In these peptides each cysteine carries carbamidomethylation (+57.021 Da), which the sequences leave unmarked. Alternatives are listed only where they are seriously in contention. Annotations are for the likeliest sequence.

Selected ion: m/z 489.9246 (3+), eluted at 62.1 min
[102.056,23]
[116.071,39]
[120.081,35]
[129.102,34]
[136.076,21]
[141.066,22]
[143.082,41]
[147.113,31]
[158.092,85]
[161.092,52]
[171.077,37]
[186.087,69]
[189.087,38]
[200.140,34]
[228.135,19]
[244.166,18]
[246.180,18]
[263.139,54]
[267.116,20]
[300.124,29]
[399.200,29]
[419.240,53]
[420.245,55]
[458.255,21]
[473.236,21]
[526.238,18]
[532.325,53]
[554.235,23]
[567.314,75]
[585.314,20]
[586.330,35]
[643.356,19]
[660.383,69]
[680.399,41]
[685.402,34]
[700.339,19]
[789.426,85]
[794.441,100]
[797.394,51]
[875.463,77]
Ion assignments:
mz,ion
147.113,y1
244.166,y2
585.314,y5
700.339,y6
797.394,y7
399.200,y7++
473.236,b5
129.102,y1-H2O
120.081,immonium F
Peptide candidates:
* TQGSVVVPDGFHPK (90%)
Chemical formula: C66H102N18O20
Calculated monoisotopic mass: 1466.7518 Da
Intensity explained: 16%
Backbone bonds with an ion: 6 of 13
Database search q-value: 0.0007
Observed mass: 1466.752 Da

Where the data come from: Digestion: trypsin. Ion dissociation was performed by HCD.